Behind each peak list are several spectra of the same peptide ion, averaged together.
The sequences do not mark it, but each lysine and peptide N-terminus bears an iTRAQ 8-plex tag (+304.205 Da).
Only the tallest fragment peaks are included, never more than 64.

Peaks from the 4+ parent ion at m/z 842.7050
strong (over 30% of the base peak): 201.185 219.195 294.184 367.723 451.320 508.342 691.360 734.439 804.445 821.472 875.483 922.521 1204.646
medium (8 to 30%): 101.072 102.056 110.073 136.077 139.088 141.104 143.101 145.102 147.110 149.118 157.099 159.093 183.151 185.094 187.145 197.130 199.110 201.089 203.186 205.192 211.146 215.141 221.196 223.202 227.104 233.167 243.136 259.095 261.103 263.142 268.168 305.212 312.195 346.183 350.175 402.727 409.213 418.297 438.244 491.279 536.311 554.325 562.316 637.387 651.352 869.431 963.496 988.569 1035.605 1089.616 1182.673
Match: GEAELALTDPLTIEAEDLFITSPEGK
Match confidence: firm, 99%
Share of listed intensity explained: 71%
Fragment assignments:
imm. E: 102.056
SP-CO internal: 157.099
PL-CO internal: 183.151
SP internal: 185.094
LT-CO internal: 187.145
LT-H2O internal: 197.130
PE-CO internal: 199.110
EA internal: 201.089
PL internal: 211.146
LT internal: 215.141
PE internal: 227.104
EL internal: 243.136
PLT-H2O internal: 294.184
cleaved tag: 305.212
PLT internal: 312.195
y_4(2+): 367.723
y_5-NH3(2+): 402.727
y_1: 451.320
b_2: 491.279
y_2: 508.342
PLTIE internal: 554.325
b_3: 562.316
y_3: 637.387
b_4: 691.360
y_4: 734.439
b_5: 804.445
y_5: 821.472
b_6: 875.483
y_6: 922.521
b_7: 988.569
y_7: 1035.605
b_8: 1089.616
y_8: 1182.673
b_9: 1204.646

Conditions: Organism: Escherichia coli. Fragmentation mode: HCD.